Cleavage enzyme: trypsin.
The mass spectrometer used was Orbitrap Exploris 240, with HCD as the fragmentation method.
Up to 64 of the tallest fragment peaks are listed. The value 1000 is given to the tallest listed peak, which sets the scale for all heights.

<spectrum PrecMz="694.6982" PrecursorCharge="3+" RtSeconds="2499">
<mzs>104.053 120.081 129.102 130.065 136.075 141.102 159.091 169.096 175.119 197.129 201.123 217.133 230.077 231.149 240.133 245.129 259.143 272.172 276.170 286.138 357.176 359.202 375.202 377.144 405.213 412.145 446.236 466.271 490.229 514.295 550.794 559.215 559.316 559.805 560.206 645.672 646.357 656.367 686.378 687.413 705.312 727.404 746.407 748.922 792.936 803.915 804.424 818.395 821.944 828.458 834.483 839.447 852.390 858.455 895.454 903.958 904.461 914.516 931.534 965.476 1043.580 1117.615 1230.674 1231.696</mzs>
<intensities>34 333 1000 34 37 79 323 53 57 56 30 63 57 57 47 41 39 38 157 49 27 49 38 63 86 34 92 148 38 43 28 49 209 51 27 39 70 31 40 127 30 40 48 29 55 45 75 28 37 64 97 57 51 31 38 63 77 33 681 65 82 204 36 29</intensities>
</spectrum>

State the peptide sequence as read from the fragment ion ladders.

With m/z 694.6982 and charge 3+, the precursor has a neutral mass of 2081.073 Da.

In the y series, reading runs from the C-terminus and begins at water plus a proton (19.018):
y1 175.119: +156.101 = R
y2 272.172: +97.053 = P
y3 359.202: +87.030 = S
y4 446.236: +87.034 = S
y5 559.316: +113.080 = L/I
y6 687.413: +128.097 = K
y7 834.483: +147.070 = F
y8 931.534: +97.051 = P
y9 1117.615: +186.081 = W
Beyond the last y ion, up to the whole peptide (MH+): 964.47 = a gap (residues unknown)

The b ions, taken from the N-terminus, build up from a proton (1.007):
b2 276.170: +275.163 = a gap, perhaps F + K
b3 405.213: +129.043 = E
b? 705.312: +300.099 = a gap (residues unknown)
b? 852.390: +147.078 = F
b? 965.476: +113.086 = L/I

Result: (275.163 Da)E(300.099 Da)FLWPFKLSSPR, incomplete where a mass is shown. L is written for L/I.

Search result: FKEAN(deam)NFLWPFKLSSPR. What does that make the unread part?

- FK: calculated 275.163, observed 275.163
- AN(deam)N: calculated 300.107, observed 300.099
The whole peptide comes to 2081.073 Da, against 2081.073 measured.

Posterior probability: 90%
Also possible: FKEANN(deam)FLWPFKLSSPR (prob. 5%)
Fragment matches (top candidate): [(175.119, "y1"), (272.172, "y2"), (359.202, "y3"), (446.236, "y4"), (559.316, "y5"), (687.413, "y6"), (834.483, "y7"), (931.534, "y8"), (466.271, "y8^2"), (1117.615, "y9"), (746.407, "y12^2"), (803.915, "y13^2"), (839.447, "y14^2"), (903.958, "y15^2"), (645.672, "y16^3"), (276.170, "b2"), (405.213, "b3"), (705.312, "b6"), (852.390, "b7"), (965.476, "b8"), (914.516, "y8-NH3"), (550.794, "y9-NH3^2"), (895.454, "y15-NH3^2"), (259.143, "b2-NH3"), (201.123, "internal LS"), (217.133, "internal PF-CO"), (230.077, "internal N(deam)N"), (245.129, "internal PF"), (375.202, "internal NFL"), (377.144, "internal N(deam)NF"), (490.229, "internal N(deam)NFL"), (120.081, "immonium F"), (159.091, "immonium W"), (804.424, "y13^2 isotope"), (904.461, "y15^2 isotope")]